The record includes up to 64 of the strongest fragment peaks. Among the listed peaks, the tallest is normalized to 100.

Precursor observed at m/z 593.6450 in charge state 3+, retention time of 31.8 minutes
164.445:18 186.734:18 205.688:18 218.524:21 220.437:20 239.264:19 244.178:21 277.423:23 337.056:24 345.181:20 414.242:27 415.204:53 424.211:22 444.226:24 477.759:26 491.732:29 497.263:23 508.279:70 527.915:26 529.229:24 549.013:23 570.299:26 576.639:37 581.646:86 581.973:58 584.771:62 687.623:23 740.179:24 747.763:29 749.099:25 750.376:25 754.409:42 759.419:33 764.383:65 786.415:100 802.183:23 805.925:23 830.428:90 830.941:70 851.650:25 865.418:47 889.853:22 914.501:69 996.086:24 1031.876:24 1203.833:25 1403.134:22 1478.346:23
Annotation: 345.181 = y_7-H2O^2; 414.242 = b_4; 424.211 = y_9-H2O^2; 497.263 = y_10^2; 508.279 = b_10^2; 764.383 = y_8; 786.415 = b_8; 830.428 = b_17^2; 865.418 = y_9; 914.501 = b_9
Candidate: GLSRVGTDKTGVKSEGST (strong, 90%)
Chemical formula: C72H127N23O29; Calculated monoisotopic mass: 1777.9170 Da; Protein: Docking protein 1 (DOK1, Q99704); Protein positions: 464-481; Species: Homo sapiens; Residues whose order the peaks leave open: G1-R4, V5-D8, G11-S17

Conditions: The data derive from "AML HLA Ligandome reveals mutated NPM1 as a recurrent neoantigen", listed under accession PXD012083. The specimen is from Homo sapiens. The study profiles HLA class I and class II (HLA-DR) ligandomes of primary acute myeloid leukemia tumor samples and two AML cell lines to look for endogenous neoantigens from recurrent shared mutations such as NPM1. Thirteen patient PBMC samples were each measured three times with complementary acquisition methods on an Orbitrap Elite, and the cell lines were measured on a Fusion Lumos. Experimental condition: material: peripheral blood mononuclear cells; clinical group: acute myeloid leukemia; extract: HLA-bound peptides (immunoprecipitation). Protease treatment was omitted before the peptides were measured. Frag. method: CID.